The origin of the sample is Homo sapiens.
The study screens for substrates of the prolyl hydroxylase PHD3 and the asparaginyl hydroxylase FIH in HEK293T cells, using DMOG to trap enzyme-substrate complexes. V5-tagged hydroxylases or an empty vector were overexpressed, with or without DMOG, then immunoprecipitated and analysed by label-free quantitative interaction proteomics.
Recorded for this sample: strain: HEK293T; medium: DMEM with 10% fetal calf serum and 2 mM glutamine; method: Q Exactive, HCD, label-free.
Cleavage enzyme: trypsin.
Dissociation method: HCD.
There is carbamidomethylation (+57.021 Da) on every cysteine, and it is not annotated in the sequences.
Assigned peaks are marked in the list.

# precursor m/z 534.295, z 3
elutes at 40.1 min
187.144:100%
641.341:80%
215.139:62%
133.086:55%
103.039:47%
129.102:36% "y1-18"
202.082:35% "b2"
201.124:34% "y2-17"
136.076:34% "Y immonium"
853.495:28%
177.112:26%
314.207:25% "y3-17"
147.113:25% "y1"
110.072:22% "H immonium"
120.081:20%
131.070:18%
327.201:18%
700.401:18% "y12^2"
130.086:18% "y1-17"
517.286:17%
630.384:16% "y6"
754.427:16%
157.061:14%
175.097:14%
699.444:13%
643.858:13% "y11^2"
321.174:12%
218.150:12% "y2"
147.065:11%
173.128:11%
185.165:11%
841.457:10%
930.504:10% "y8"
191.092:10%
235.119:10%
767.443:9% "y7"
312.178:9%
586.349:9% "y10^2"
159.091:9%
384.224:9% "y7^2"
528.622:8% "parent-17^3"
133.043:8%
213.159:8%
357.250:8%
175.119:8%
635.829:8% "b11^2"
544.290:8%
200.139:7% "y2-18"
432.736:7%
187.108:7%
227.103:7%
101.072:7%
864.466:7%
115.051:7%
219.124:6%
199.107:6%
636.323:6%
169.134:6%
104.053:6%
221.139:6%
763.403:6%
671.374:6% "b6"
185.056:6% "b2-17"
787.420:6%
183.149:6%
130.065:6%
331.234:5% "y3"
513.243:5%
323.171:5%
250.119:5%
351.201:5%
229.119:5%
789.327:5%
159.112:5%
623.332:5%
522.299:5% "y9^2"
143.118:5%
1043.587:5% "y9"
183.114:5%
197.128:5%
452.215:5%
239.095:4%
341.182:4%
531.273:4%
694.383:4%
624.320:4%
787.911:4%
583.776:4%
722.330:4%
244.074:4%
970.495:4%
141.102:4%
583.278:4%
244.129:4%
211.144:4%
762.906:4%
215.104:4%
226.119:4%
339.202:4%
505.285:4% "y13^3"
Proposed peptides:
1. SNLDKLYHGLELAK, probability 99%
Monoisotopic mass: 1599.8621 Da
Matched intensity: 30%
Source protein: Cell division control protein 45 homolog (CDC45, O75419)
Position in protein: 407-420
Taxon: Homo sapiens
Precursor neutral mass: 1599.863 Da
Residues the ladder does not order: G9-E11